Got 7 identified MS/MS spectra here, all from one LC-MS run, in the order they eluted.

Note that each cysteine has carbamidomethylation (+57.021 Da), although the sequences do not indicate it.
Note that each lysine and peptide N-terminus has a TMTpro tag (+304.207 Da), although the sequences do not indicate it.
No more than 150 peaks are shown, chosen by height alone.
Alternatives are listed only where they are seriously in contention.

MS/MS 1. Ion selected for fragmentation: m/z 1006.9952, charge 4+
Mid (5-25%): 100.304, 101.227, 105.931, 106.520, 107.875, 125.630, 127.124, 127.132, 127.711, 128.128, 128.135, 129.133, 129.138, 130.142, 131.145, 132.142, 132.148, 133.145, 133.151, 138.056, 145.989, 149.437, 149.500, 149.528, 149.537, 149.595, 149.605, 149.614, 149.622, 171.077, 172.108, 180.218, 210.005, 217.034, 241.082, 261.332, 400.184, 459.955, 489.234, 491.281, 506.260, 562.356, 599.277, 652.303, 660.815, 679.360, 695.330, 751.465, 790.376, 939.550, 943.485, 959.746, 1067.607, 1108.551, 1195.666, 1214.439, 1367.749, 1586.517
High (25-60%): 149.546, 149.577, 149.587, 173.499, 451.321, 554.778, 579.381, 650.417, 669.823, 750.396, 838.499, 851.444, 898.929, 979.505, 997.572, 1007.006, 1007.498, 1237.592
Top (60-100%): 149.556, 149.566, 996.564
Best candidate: GETSATQEETSTAQAGTSTAQAGTSTAQAGTSTAQK
ID confidence: 90%
Molecular formula: C149[13C]14H272N44[15N]4O69; Calculated monoisotopic mass: 4023.9602 Da
Fragment matches: reporter at 127.124, reporter at 127.132, reporter at 128.128, reporter at 128.135, reporter at 129.133, reporter at 129.138, reporter at 130.142, reporter at 131.145, reporter at 132.142, reporter at 132.148, reporter at 133.145, reporter at 133.151, y1 at 451.321, b2 at 491.281, y2-NH3 at 562.356, y2 at 579.381, y3 at 650.417, b4 at 679.360, b5 at 750.396, y4 at 751.465, y5 at 838.499, b6 at 851.444, y6 at 939.550, b7 at 979.505, y7 at 996.564, y7 isotope at 997.572, precursor^4 at 1007.006, y8 at 1067.607, b8 at 1108.551, y9 at 1195.666, b9 at 1237.592, y11 at 1367.749

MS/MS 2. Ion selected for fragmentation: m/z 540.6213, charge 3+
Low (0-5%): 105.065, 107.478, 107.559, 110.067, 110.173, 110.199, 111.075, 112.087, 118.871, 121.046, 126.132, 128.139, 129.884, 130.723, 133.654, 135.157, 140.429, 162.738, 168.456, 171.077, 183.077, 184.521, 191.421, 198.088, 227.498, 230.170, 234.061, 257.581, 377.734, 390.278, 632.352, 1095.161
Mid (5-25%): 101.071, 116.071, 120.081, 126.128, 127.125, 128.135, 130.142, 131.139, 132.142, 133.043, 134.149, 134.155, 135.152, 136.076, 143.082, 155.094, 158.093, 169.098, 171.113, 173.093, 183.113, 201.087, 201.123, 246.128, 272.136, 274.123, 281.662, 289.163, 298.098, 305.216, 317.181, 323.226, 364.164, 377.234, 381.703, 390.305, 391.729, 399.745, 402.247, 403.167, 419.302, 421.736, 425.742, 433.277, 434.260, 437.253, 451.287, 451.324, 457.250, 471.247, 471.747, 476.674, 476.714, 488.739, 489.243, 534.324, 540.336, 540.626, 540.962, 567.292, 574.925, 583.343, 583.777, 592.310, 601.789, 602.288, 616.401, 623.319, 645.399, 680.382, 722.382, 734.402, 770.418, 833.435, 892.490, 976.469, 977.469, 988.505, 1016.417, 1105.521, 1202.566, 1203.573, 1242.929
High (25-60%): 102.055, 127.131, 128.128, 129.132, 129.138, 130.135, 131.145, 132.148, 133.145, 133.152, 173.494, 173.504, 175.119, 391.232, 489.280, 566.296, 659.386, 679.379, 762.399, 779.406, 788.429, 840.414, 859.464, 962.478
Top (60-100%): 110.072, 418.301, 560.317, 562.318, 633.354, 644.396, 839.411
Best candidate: LPEHCIEYVR
ID confidence: 99%
Molecular formula: C66[13C]7H115N17[15N]2O20S; Calculated monoisotopic mass: 1618.8462 Da
Fragment matches: immonium E at 102.055, immonium H at 110.072, immonium H isotope at 111.075, immonium R-NH3 at 112.087, reporter at 126.128, reporter at 126.132, reporter at 127.125, reporter at 127.131, reporter at 128.128, reporter at 128.135, reporter at 128.139, reporter at 129.132, reporter at 129.138, reporter at 130.135, reporter at 130.142, reporter at 131.139, reporter at 131.145, reporter at 132.142, reporter at 132.148, immonium C(cam) at 133.043, reporter at 133.145, reporter at 133.152, reporter at 134.149, reporter at 134.155, reporter at 135.152, reporter at 135.157, immonium Y at 136.076, y1-NH3 at 158.093, y1 at 175.119, cleaved tag at 305.216, int. PEH at 364.164, a1 at 390.305, b4^2 at 391.232, int. CIE at 403.167, b1 at 418.301, b1 isotope at 419.302, y3 at 437.253, b5^2 at 471.247, b5^2 isotope at 471.747, y7^2 at 488.739, y7^2 isotope at 489.243, precursor^3 at 540.626, precursor^3 isotope at 540.962, y4 at 566.296, b7^2 at 592.310, y9^2 at 601.789, y9^2 isotope at 602.288, a3 at 616.401, b3 at 644.396, b3 isotope at 645.399, y5 at 679.379, y5 isotope at 680.382, y6 at 839.411, y6 isotope at 840.414, y7 at 976.469, y7 isotope at 977.469, y8 at 1105.521, y9 at 1202.566, y9 isotope at 1203.573

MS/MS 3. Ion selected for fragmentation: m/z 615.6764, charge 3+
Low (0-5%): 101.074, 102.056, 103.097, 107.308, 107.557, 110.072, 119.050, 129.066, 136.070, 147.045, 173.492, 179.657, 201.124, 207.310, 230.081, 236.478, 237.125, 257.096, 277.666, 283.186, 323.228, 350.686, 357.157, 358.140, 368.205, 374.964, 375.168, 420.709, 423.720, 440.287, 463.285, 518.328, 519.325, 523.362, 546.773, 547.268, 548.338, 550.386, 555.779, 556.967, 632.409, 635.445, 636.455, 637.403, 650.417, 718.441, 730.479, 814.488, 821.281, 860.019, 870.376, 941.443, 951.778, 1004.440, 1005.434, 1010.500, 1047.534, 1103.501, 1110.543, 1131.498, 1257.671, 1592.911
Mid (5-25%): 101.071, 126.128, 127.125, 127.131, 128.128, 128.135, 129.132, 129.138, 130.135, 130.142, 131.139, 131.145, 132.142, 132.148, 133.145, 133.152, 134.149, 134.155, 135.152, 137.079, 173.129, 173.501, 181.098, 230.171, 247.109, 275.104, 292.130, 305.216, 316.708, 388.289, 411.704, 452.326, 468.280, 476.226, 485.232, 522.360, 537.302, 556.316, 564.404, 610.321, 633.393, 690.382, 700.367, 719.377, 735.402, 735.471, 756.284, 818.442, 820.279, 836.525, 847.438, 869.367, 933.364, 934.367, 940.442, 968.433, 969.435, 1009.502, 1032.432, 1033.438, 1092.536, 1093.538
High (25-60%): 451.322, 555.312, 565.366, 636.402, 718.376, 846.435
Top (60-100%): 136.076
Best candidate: YSYQYTVANK
ID confidence: 90%
Molecular formula: C73[13C]14H131N15[15N]4O24; Calculated monoisotopic mass: 1843.9965 Da
Fragment matches: immonium Q at 101.071, reporter at 126.128, reporter at 127.125, reporter at 127.131, reporter at 128.128, reporter at 128.135, reporter at 129.132, reporter at 129.138, reporter at 130.135, reporter at 130.142, reporter at 131.139, reporter at 131.145, reporter at 132.142, reporter at 132.148, reporter at 133.145, reporter at 133.152, reporter at 134.149, reporter at 134.155, reporter at 135.152, immonium Y at 136.076, immonium Y isotope at 137.079, int. TV-CO at 173.129, int. TV at 201.124, y2^2 at 283.186, int. YQ at 292.130, cleaved tag at 305.216, a1 at 440.287, y1 at 451.322, y1 isotope at 452.326, b1 at 468.280, b2-H2O at 537.302, y2-NH3 at 548.338, b2 at 555.312, b2 isotope at 556.316, y2 at 565.366, y3 at 636.402, y3 isotope at 637.403, a3 at 690.382, b3-H2O at 700.367, b3 at 718.376, y4-NH3 at 718.441, b3 isotope at 719.377, y4 at 735.471, a4 at 818.442, y5 at 836.525, b4 at 846.435, b4 isotope at 847.438, b5 at 1009.502, b5 isotope at 1010.500, b6-H2O at 1092.536, b6-H2O isotope at 1093.538, b6 at 1110.543

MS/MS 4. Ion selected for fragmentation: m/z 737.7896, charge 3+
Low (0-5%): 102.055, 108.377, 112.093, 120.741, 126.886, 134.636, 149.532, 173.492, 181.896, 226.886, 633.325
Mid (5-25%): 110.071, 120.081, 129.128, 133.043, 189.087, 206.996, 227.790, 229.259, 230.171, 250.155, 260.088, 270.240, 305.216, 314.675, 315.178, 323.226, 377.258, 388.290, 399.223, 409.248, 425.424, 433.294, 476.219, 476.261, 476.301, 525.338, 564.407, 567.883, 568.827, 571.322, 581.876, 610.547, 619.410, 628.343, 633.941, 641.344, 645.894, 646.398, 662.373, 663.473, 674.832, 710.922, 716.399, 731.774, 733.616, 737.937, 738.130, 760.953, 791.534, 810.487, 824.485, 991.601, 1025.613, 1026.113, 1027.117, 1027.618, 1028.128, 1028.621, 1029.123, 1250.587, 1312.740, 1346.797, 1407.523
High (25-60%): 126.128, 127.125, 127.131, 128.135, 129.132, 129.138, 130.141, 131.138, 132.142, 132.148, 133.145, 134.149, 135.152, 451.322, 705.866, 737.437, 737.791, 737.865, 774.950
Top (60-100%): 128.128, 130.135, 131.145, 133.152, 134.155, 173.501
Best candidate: QKPSLEEQVIK
ID confidence: 99%
Molecular formula: C81[13C]21H174N18[15N]6O28; Calculated monoisotopic mass: 2210.3456 Da
Fragment matches: immonium E at 102.055, reporter at 126.128, reporter at 127.125, reporter at 127.131, reporter at 128.128, reporter at 128.135, reporter at 129.128, reporter at 129.132, reporter at 129.138, reporter at 130.135, reporter at 130.141, reporter at 131.138, reporter at 131.145, reporter at 132.142, reporter at 132.148, reporter at 133.145, reporter at 133.152, reporter at 134.149, reporter at 134.155, reporter at 135.152, cleaved tag at 305.216, b2^2 at 433.294, y1 at 451.322, b4^2 at 525.338, y2 at 564.407, b5^2 at 581.876, b6^2 at 646.398, y3 at 663.473, b7^2 at 710.922, precursor^3 at 737.791, precursor^3 isotope at 738.130, b8^2 at 774.950, y4 at 791.534, b9^2 at 824.485, y9 at 1346.797

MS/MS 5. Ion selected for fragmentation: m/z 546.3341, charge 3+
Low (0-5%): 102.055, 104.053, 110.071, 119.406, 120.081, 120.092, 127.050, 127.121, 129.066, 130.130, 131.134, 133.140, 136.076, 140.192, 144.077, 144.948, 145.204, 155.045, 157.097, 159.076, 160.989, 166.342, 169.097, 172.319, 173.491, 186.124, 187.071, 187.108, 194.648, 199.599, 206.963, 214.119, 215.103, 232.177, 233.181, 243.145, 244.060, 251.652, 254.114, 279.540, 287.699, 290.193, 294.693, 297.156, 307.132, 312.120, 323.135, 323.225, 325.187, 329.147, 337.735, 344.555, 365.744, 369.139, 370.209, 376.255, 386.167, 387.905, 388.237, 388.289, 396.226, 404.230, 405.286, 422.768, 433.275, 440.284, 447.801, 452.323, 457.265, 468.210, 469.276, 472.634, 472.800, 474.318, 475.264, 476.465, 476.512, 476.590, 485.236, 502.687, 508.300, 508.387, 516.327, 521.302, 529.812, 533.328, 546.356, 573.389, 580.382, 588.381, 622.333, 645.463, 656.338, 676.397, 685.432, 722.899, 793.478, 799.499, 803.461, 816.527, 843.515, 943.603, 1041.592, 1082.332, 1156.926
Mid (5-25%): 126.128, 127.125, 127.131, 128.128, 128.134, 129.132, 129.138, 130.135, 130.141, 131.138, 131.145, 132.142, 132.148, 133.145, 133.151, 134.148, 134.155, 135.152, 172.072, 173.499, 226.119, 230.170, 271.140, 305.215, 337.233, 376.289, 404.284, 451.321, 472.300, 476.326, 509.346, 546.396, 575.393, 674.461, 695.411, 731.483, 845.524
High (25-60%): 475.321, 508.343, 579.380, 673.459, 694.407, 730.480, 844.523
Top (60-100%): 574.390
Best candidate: VAVVGNVDAGK
ID confidence: 99%
Molecular formula: C60[13C]14H127N15[15N]4O21; Calculated monoisotopic mass: 1635.9805 Da
Fragment matches: reporter at 126.128, reporter at 127.121, reporter at 127.125, reporter at 127.131, reporter at 128.128, reporter at 128.134, int. AG at 129.066, reporter at 129.132, reporter at 129.138, reporter at 130.130, reporter at 130.135, reporter at 130.141, reporter at 131.134, reporter at 131.138, reporter at 131.145, reporter at 132.142, reporter at 132.148, reporter at 133.140, reporter at 133.145, reporter at 133.151, reporter at 134.148, reporter at 134.155, reporter at 135.152, int. GN-CO at 144.077, int. VG at 157.097, int. DA-CO at 159.076, int. GN at 172.072, int. NV-CO at 186.124, int. DA at 187.071, int. VD-CO at 187.108, int. NV at 214.119, int. VD at 215.103, int. VGN at 271.140, y3^2 at 290.193, cleaved tag at 305.215, int. NVD at 329.147, int. VVGN at 370.209, a1 at 376.289, int. GNVD at 386.167, b1 at 404.284, b1 isotope at 405.286, y1 at 451.321, y1 isotope at 452.323, b2 at 475.321, b2 isotope at 476.326, y2 at 508.343, y2 isotope at 509.346, b3 at 574.390, b3 isotope at 575.393, y3 at 579.380, y3 isotope at 580.382, a4 at 645.463, b4 at 673.459, b4 isotope at 674.461, y4-H2O at 676.397, y4 at 694.407, y4 isotope at 695.411, b5 at 730.480, b5 isotope at 731.483, y5 at 793.478, a6 at 816.527, b6 at 844.523, b6 isotope at 845.524, b8-NH3 at 1041.592

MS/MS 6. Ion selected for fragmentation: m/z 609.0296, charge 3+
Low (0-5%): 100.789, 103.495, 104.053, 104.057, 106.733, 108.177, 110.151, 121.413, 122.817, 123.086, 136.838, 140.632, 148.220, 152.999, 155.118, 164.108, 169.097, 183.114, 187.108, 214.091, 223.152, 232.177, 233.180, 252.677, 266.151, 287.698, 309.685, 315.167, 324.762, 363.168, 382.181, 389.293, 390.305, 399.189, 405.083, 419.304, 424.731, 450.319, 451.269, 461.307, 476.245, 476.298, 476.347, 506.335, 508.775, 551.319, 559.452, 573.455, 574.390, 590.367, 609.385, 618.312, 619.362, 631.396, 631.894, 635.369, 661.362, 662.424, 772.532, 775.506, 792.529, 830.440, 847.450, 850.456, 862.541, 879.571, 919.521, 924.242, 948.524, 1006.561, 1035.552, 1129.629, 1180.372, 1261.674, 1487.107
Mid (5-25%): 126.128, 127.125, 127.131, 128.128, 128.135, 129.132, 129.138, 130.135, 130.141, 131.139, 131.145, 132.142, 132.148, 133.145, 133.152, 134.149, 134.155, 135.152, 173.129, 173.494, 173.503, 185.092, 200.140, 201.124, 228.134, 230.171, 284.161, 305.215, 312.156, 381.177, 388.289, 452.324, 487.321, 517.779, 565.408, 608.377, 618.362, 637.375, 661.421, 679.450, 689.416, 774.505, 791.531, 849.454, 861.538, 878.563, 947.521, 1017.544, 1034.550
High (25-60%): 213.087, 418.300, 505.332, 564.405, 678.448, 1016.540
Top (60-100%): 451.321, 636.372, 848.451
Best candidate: ISMPDVSLNLK
ID confidence: 99%
Molecular formula: C69[13C]14H143N15[15N]4O23S; Calculated monoisotopic mass: 1824.0676 Da
Fragment matches: immonium M at 104.053, reporter at 126.128, reporter at 127.125, reporter at 127.131, reporter at 128.128, reporter at 128.135, reporter at 129.132, reporter at 129.138, reporter at 130.135, reporter at 130.141, reporter at 131.139, reporter at 131.145, reporter at 132.142, reporter at 132.148, reporter at 133.145, reporter at 133.152, reporter at 134.149, reporter at 134.155, reporter at 135.152, int. VS-H2O at 169.097, int. SL-CO at 173.129, int. SL-H2O at 183.114, int. PD-CO at 185.092, int. VS at 187.108, int. LN-CO at 200.140, int. SL at 201.124, int. PD at 213.087, int. PD isotope at 214.091, int. LN at 228.134, cleaved tag at 305.215, int. PDV at 312.156, int. SLN at 315.167, a1 at 390.305, int. PDVS at 399.189, b1 at 418.300, b1 isotope at 419.304, y1 at 451.321, y1 isotope at 452.324, b2-H2O at 487.321, b2 at 505.332, b2 isotope at 506.335, y2 at 564.405, y2 isotope at 565.408, b3-H2O at 618.362, b3-H2O isotope at 619.362, b3 at 636.372, b3 isotope at 637.375, y3-NH3 at 661.421, y3-NH3 isotope at 662.424, y3 at 678.448, y3 isotope at 679.450, y4-NH3 at 774.505, y4-NH3 isotope at 775.506, y4 at 791.531, y4 isotope at 792.529, b5-H2O at 830.440, b5 at 848.451, b5 isotope at 849.454, b5 2nd isotope at 850.456, y5-NH3 at 861.538, y5-NH3 isotope at 862.541, y5 at 878.563, y5 isotope at 879.571, a6 at 919.521, b6 at 947.521, b6 isotope at 948.524, a7 at 1006.561, b7-H2O at 1016.540, b7-H2O isotope at 1017.544, b7 at 1034.550, b7 isotope at 1035.552, b8-H2O at 1129.629, b9 at 1261.674

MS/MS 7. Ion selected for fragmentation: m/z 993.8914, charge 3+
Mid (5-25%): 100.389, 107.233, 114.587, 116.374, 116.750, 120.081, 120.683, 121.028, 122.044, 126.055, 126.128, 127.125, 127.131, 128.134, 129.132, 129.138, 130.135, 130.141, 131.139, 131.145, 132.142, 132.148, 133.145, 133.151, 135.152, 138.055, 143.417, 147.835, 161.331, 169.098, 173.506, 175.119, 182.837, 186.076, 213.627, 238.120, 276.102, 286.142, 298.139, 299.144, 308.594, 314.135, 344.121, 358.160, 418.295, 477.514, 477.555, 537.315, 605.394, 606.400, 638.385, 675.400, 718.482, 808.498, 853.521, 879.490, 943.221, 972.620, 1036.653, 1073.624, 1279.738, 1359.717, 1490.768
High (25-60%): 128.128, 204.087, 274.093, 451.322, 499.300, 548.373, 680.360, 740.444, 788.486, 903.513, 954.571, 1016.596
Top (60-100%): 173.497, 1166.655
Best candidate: LEQLDLGGNDLEVLPDTLGALPNLR
ID confidence: 90%
Molecular formula: C125[13C]7H220N32[15N]2O43; Calculated monoisotopic mass: 2978.6249 Da
Fragment matches: reporter at 126.128, reporter at 127.125, reporter at 127.131, reporter at 128.128, reporter at 128.134, reporter at 129.132, reporter at 129.138, reporter at 130.135, reporter at 130.141, reporter at 131.139, reporter at 131.145, reporter at 132.142, reporter at 132.148, reporter at 133.145, reporter at 133.151, reporter at 135.152, y1 at 175.119, int. DLG at 286.142, int. PDT at 314.135, int. GGND at 344.121, int. DLE at 358.160, b1 at 418.295, y4 at 499.300, b3 at 675.400, y7 at 740.444, b4 at 788.486, y8 at 853.521, b5 at 903.513, y9 at 954.571, b6 at 1016.596, b7 at 1073.624, y11 at 1166.655, y12 at 1279.738, b10 at 1359.717

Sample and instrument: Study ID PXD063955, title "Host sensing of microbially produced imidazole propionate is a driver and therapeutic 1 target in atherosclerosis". The sample material stems from Mus musculus. Digestion: trypsin. Instrument: Orbitrap Fusion; fragmentation: HCD.